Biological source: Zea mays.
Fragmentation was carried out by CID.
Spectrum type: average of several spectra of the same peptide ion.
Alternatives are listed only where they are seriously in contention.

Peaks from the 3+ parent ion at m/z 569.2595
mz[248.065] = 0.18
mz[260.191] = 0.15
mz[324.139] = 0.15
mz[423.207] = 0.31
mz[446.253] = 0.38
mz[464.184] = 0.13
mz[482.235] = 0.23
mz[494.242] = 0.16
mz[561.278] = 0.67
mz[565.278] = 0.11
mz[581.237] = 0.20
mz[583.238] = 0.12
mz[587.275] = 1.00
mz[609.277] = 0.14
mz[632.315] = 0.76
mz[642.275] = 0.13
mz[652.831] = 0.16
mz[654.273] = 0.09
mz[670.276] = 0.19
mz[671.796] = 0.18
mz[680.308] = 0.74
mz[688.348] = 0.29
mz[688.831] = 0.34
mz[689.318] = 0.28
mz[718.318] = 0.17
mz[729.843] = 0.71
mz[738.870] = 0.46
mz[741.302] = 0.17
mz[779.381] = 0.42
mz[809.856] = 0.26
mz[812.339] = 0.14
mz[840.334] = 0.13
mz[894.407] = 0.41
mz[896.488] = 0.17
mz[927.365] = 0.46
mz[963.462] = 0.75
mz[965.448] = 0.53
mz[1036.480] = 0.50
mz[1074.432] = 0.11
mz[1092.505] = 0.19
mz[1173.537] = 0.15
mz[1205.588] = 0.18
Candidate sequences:
  SC[Carbamidomethyl]VWHAADFADGELK | very strong
Modified residues: carbamidomethylation on C2
Annotated peaks:
260.191  y2
446.253  y4
561.278  y5
632.315  y6
779.381  y7
894.407  y8
965.448  y9
1036.480  y10
1173.537  y11
587.275  y11²⁺
680.308  y12²⁺
729.843  y13²⁺
809.856  y14²⁺
248.065  b2
741.302  b6
812.339  b7
927.365  b8
464.184  b8²⁺
1074.432  b9
671.796  y12-NH3²⁺
324.139  WH internal
423.207  VWH internal
494.242  VWHA internal
583.238  C[Carbamidomethyl]VWH internal